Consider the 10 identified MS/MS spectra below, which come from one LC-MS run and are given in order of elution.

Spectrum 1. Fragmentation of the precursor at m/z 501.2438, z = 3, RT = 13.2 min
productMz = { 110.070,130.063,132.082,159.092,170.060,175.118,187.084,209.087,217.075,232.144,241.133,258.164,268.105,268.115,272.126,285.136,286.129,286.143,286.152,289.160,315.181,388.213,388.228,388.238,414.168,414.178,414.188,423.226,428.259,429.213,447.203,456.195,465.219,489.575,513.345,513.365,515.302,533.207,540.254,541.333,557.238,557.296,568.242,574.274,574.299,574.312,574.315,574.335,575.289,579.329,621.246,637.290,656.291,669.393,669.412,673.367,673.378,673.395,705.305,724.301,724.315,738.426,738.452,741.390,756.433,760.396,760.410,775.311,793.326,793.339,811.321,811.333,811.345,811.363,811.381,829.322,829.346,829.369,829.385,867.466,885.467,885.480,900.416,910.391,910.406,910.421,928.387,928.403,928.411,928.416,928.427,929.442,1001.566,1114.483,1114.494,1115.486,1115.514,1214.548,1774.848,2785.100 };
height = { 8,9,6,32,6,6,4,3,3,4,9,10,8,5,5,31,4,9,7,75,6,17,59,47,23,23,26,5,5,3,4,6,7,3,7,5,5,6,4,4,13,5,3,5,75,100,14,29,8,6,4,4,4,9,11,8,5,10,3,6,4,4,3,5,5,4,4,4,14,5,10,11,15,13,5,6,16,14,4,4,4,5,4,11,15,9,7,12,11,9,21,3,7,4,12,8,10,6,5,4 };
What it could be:
- FHEPGSSSVWVGGR (0.99)
Mods: none | Precursor neutral mass: 1500.710 Da
What each peak is: {"110.070": "Imm-H", "159.092": "Imm-W", "175.118": "y1", "232.144": "y2", "285.136": "b2", "289.160": "y3", "388.228": "y4", "414.178": "b3", "540.254": "a5", "568.242": "b5", "574.312": "y5", "673.378": "y6", "724.301": "b7-H2O", "760.410": "y7", "811.333": "b8-H2O", "829.346": "b8", "900.416": "a9", "910.406": "b9-H2O", "928.416": "b9", "1114.494": "b10"}

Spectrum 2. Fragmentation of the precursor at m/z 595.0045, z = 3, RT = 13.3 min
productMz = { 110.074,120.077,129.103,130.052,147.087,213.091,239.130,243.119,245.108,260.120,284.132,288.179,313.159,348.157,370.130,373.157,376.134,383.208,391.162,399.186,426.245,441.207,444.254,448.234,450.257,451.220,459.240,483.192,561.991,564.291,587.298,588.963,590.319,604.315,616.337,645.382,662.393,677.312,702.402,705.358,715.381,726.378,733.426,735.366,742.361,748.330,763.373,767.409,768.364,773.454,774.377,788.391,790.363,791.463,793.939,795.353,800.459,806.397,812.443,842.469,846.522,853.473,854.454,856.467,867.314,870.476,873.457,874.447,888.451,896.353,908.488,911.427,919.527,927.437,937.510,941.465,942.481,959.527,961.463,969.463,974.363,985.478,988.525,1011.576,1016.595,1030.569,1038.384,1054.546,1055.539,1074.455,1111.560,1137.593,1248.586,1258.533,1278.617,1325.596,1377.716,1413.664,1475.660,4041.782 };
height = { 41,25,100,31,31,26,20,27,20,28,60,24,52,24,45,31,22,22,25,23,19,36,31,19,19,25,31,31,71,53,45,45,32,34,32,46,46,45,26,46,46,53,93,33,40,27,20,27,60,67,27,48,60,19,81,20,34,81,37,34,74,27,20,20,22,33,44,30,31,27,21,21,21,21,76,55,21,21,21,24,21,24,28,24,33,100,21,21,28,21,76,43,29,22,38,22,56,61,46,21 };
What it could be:
- VPSGPPSTTILASSNKVK (0.90)
Mods: none | Precursor neutral mass: 1781.992 Da
What each peak is: {"129.103": "y1-H2O", "288.179": "y5^2", "604.315": "b7-H2O", "616.337": "y12-NH3^2", "662.393": "y6", "705.358": "b8-H2O", "733.426": "y7", "793.939": "y16^2", "806.397": "b9-H2O", "842.469": "y17^2", "937.510": "b10"}

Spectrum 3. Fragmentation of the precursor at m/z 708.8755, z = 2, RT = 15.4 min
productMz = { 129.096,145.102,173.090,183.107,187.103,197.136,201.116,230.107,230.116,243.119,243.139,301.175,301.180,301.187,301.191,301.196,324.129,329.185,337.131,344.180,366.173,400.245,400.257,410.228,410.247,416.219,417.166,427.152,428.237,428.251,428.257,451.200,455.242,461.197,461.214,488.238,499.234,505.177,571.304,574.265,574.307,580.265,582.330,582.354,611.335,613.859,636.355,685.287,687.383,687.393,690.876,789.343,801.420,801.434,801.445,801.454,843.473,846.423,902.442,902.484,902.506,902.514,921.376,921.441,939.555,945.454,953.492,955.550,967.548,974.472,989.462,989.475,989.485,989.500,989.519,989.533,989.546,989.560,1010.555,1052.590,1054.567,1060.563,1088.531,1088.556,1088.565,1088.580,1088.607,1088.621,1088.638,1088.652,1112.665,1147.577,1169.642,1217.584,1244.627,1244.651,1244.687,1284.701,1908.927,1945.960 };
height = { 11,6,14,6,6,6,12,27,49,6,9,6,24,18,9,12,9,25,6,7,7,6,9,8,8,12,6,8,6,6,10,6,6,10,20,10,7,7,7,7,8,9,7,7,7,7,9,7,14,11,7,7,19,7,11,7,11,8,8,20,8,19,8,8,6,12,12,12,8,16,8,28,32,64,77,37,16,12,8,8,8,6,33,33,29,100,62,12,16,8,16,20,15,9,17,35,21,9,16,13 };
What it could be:
- TAGVVSTNLIRNGD (0.99)
Mods: none | Precursor neutral mass: 1415.736 Da
What each peak is: {"173.090": "b2", "230.116": "b3", "301.187": "a4", "329.185": "b4", "400.257": "a5", "410.247": "b5-H2O", "416.219": "STNL internal", "428.251": "b5", "461.214": "y4", "687.383": "y6", "801.420": "y7", "843.473": "b9", "902.484": "y8", "989.500": "y9", "1088.565": "y10", "1169.642": "y11-H2O", "1244.651": "y12"}

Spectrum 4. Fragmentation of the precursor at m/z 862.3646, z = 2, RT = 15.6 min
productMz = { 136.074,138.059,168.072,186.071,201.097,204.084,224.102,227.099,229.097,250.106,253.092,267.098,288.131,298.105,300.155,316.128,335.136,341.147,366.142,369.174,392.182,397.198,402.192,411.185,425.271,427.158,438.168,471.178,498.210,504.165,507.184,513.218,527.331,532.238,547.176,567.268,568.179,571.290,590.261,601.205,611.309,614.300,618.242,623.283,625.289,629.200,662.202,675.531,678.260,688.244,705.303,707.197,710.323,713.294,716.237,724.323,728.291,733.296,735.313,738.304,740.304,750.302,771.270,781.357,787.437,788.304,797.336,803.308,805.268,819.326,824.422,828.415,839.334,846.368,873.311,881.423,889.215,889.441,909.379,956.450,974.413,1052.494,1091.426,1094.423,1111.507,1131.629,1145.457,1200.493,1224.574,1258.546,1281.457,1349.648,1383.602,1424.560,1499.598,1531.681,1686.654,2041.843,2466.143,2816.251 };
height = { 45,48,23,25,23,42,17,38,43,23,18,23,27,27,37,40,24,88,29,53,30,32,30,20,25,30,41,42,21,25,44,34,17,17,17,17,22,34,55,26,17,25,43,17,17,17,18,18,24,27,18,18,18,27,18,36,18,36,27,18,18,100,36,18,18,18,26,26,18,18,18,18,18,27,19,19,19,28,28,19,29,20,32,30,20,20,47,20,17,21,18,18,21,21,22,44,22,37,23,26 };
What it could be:
- AVEWESSGQPENNYN (0.90)
Mods: none | Precursor neutral mass: 1722.715 Da
What each peak is: {"136.074": "Imm-Y", "300.155": "b3", "507.184": "y4-NH3", "750.302": "y6", "846.368": "b8", "974.413": "b9", "1091.426": "y10-H2O", "1200.493": "b11", "1424.560": "y12"}

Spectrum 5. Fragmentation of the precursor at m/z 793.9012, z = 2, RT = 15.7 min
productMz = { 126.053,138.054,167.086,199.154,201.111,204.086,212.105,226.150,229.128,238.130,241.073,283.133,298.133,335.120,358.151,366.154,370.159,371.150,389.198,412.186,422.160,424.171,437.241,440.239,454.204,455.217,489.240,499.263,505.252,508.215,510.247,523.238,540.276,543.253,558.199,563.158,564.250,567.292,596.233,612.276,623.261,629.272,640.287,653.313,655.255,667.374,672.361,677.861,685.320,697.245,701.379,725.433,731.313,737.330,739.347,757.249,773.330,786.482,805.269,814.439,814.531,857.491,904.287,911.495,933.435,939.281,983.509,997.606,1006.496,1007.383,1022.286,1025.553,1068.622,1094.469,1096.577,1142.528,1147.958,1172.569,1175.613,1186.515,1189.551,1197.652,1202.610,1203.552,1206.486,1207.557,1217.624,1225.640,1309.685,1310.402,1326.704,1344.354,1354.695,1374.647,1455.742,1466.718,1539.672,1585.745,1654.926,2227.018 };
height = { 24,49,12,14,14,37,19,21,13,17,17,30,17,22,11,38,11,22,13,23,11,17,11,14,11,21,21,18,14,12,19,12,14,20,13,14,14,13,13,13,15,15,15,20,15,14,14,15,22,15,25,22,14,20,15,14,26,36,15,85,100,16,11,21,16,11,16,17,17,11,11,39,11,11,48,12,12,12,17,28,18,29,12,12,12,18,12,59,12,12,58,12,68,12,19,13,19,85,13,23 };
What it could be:
- VIARGTCIPNAEEVD (0.90)
Mods: none | Precursor neutral mass: 1585.788 Da
What each peak is: {"701.379": "b7", "773.330": "y7", "911.495": "b9", "1025.553": "b10", "1096.577": "b11", "1225.640": "b12", "1354.695": "b13", "1374.647": "y13"}

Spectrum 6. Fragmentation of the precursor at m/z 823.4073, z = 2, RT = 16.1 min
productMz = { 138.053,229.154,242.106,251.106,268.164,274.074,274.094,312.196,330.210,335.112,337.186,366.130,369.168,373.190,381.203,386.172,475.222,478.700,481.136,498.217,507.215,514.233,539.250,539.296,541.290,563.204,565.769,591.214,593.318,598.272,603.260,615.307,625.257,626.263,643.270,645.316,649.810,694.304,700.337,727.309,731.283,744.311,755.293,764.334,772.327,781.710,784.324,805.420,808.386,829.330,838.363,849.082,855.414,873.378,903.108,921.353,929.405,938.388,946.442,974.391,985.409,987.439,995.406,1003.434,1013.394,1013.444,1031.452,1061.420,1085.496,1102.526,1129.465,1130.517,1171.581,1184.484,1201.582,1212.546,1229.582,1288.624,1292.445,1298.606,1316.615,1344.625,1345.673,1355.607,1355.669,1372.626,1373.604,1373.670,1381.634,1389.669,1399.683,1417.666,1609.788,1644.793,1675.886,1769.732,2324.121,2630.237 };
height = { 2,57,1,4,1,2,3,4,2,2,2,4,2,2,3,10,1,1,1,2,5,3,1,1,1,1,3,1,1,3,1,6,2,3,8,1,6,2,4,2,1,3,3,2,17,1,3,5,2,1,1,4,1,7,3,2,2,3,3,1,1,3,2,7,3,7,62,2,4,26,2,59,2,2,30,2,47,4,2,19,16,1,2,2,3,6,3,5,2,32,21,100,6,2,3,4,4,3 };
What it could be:
- RNDQEETTGVVSTPL (0.99)
Mods: none | Precursor neutral mass: 1644.800 Da
What each peak is: {"229.154": "y2", "312.196": "y3-H2O", "330.210": "y3", "386.172": "b3", "478.700": "b8-H2O^2", "507.215": "b9-H2O^2", "514.233": "b4", "565.769": "b10^2", "615.307": "b11^2", "625.257": "b5-H2O", "626.263": "b5-NH3", "643.270": "b5", "649.810": "b12-H2O^2", "700.337": "b13-H2O^2", "755.293": "b6-NH3", "772.327": "b6", "873.378": "b7", "1013.444": "b9-H2O", "1031.452": "b9", "1102.526": "a10", "1130.517": "b10", "1201.582": "a11", "1212.546": "b11-NH3", "1229.582": "b11", "1288.624": "a12", "1298.606": "b12-H2O", "1316.615": "b12", "1389.669": "a13", "1417.666": "b13"}

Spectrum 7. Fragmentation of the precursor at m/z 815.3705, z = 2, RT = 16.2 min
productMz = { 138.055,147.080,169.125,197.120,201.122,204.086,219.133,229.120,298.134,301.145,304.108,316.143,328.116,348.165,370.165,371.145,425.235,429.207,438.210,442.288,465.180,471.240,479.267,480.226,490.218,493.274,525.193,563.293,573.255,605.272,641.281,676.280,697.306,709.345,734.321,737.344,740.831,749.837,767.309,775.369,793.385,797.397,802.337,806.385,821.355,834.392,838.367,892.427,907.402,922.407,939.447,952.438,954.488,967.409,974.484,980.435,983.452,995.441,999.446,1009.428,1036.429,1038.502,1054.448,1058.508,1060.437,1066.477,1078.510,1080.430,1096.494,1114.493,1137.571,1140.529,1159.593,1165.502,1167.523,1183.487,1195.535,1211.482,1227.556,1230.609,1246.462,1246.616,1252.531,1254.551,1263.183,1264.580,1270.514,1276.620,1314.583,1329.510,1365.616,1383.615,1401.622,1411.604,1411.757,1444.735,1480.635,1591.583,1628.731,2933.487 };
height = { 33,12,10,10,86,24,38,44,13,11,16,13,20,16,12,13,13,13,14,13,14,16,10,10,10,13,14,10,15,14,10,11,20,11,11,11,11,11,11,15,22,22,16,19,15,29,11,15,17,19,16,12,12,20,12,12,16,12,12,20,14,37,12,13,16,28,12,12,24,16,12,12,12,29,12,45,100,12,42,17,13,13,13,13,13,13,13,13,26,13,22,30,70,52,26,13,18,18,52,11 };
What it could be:
- DISSSTSRTMESESL (0.99)
Mods: none | Precursor neutral mass: 1628.726 Da
What each peak is: {"201.122": "a2", "219.133": "y2", "229.120": "b2", "298.134": "b3-H2O", "490.218": "b5", "573.255": "b6-H2O", "605.272": "y11-H2O^2", "697.306": "b13-H2O^2", "834.392": "b8", "952.438": "y8", "1066.477": "b10", "1140.529": "y10", "1195.535": "b11", "1227.556": "y11", "1314.583": "y12", "1383.615": "y13-H2O", "1401.622": "y13", "1411.604": "b13", "1480.635": "b14-H2O"}

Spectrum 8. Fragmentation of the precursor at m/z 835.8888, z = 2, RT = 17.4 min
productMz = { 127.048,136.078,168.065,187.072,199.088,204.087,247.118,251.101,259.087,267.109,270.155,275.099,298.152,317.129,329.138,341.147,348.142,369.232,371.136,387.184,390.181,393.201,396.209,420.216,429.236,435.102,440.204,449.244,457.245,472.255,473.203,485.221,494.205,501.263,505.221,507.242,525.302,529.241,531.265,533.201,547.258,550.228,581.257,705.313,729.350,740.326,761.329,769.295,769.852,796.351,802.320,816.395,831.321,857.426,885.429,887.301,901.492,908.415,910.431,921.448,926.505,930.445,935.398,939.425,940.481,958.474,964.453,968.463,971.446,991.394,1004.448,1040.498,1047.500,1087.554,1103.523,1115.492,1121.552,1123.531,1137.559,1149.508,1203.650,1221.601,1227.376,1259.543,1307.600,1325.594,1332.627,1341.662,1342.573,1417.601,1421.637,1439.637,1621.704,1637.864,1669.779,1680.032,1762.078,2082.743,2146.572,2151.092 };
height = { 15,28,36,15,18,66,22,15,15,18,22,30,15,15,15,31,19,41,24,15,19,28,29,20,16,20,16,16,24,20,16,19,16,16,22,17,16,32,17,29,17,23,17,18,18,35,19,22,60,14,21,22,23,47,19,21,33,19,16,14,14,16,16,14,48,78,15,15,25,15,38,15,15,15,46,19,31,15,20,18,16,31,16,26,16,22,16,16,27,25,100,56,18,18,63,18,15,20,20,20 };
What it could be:
- VPSSSLGTQTYTCNVN (0.90)
Mods: none | Precursor neutral mass: 1669.763 Da
What each peak is: {"136.078": "Imm-Y", "329.138": "y3-NH3", "440.204": "b5-H2O", "533.201": "y5-NH3", "550.228": "y5", "857.426": "b9", "940.481": "b10-H2O", "958.474": "b10", "1103.523": "b11-H2O", "1121.552": "b11", "1307.600": "b13-H2O", "1325.594": "b13", "1421.637": "b14-H2O", "1439.637": "b14"}

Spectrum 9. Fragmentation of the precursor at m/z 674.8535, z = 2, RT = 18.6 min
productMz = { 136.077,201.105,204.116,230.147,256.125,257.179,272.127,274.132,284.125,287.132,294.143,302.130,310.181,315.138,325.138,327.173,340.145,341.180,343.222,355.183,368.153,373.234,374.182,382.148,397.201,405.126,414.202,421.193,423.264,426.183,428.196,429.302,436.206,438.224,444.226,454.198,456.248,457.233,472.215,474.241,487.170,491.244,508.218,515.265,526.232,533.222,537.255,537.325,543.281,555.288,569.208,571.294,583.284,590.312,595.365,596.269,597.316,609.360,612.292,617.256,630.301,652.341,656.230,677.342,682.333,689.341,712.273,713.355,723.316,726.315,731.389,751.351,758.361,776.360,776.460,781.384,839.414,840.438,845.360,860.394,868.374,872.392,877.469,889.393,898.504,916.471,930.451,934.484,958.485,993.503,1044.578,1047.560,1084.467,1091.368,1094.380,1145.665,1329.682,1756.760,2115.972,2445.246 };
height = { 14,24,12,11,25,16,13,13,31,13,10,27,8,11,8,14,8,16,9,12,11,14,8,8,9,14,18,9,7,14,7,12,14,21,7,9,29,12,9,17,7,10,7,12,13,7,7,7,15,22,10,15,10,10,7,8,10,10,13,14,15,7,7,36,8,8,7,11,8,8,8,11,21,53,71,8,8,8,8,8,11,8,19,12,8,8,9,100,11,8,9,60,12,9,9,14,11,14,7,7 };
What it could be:
- DSVLGTVSVADTKG (0.90)
Mods: none | Precursor neutral mass: 1347.692 Da
What each peak is: {"284.125": "b3-H2O", "302.130": "b3", "397.201": "b4-H2O", "491.244": "y5", "555.288": "b6-H2O", "590.312": "y6", "677.342": "y7", "840.438": "b9-H2O", "877.469": "y9", "916.471": "y10-H2O", "934.484": "y10", "1047.560": "y11"}

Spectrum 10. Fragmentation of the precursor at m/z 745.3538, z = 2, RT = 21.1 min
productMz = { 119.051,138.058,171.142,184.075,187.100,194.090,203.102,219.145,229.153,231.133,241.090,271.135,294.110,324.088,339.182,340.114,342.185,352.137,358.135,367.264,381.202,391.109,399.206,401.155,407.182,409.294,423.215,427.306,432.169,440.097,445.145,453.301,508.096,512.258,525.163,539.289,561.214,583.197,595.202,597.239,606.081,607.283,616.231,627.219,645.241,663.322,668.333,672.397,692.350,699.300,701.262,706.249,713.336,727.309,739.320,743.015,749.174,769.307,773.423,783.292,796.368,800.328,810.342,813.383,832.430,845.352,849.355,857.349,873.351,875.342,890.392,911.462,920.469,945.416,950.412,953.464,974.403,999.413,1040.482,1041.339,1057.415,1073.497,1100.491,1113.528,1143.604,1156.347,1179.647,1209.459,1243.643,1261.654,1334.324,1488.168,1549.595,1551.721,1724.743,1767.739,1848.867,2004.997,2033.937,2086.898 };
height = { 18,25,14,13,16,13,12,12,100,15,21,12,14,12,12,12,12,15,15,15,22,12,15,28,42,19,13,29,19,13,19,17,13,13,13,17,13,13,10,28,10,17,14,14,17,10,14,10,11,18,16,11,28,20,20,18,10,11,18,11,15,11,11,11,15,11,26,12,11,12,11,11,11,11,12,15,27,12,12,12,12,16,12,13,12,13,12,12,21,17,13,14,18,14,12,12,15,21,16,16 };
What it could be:
- NDQEETTGVVSTPL (0.90)
Mods: none | Precursor neutral mass: 1488.693 Da
What each peak is: {"229.153": "y2", "358.135": "b3", "616.231": "b5", "672.397": "y7", "875.342": "b8", "974.403": "b9"}

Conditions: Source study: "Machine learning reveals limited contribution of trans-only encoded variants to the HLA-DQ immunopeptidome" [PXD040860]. Biological source: Homo sapiens. The sample: run type: fraction series; strain: IHW09052; material: HLA-homozygous B lymphoblastoid cells; medium: RPMI with 15% fetal bovine serum and sodium pyruvate; extract: HLA-DQ-bound peptides (SPVL3 antibody affinity eluate); fraction: RP-HPLC fraction 19. Prep note: protease digestion skipped. Acquired on TripleTOF 5600.